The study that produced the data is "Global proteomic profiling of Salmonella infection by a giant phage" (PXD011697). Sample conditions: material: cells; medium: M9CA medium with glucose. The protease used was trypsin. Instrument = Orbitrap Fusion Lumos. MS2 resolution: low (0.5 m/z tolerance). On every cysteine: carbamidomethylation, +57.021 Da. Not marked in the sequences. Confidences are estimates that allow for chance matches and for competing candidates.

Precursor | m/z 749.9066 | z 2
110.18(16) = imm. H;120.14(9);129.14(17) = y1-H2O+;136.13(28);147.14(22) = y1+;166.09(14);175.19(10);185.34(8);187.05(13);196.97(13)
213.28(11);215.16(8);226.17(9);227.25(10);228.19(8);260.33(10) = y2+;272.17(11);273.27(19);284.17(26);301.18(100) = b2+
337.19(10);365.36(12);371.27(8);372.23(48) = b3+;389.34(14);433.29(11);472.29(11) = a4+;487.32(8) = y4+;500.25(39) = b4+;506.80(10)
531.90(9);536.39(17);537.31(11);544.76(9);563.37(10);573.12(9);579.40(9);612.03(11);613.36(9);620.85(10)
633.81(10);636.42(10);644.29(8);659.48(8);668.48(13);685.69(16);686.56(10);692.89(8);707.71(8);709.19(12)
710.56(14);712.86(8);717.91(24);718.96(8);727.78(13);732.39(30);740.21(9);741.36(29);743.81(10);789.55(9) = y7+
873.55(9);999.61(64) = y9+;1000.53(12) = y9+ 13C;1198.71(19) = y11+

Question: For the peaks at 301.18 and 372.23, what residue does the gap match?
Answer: The gap amounts to 71.05; the matching residue is alanine (A) at residue mass 71.04.

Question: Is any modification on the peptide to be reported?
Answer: No, nothing to report.

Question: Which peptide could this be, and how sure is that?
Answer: YHAQPLSTNNILK
Confidence in the match: 99%

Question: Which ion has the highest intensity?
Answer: m/z 301.18 is due to b2+, that is, the first 2 residues (YH), charge 1+.

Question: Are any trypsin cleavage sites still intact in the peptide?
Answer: None.

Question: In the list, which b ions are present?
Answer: b2, b3 and b4.